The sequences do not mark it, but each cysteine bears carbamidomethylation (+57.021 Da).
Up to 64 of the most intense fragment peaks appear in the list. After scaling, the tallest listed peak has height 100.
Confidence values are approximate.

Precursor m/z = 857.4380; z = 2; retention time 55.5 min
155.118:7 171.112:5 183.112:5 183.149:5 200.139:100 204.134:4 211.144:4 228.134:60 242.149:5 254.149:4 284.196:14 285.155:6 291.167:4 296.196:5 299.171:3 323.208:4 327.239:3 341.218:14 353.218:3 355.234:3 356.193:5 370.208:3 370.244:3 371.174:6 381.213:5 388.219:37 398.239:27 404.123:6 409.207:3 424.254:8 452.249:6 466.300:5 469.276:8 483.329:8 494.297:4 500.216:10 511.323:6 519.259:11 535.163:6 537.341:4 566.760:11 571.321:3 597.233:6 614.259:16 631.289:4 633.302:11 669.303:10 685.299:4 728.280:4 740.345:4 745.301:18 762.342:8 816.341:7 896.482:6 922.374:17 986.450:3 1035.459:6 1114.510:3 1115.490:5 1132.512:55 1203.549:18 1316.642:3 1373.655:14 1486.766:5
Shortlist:
  NIIGLAPLCENMPSGK - confident
Formula: C73H124N20O23S2
Mass error: +1.4 ppm
Bond coverage: 13 of 15
Precursor neutral mass: 1712.861 Da
Assigned peaks: y2 204.134, y3 291.167, y4 388.219, y5 519.259, y6 633.302, y7 762.342, y8 922.374, y9 1035.459, y10 1132.512, y10++ 566.760, y11 1203.549, y12 1316.642, y13 1373.655, b2 228.134, b3 341.218, b4 398.239, b5 511.323, y4-H2O 370.208, y10-H2O 1114.510, y10-NH3 1115.490, b3-H2O 323.208, b4-NH3 381.213, b5-NH3 494.297, a2 200.139, a4 370.244, a5 483.329, int. IG 171.112, int. PL-CO 183.149, int. PL 211.144, int. GLA 242.149, int. IIG 284.196, int. IGLA 355.234, int. PLC 371.174, int. CEN 404.123, int. PLCE 500.216, int. CENM 535.163, int. PLCEN 614.259, int. PLCENM 745.301

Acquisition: Organism: Homo sapiens. Experimental condition: clinical group: histologically normal; time: adult; material: monocytes; extract: basic reversed-phase peptide fractionation; method: basic reversed-phase fractionation, LTQ Orbitrap Elite; fraction: 18. Fragmentation technique: HCD.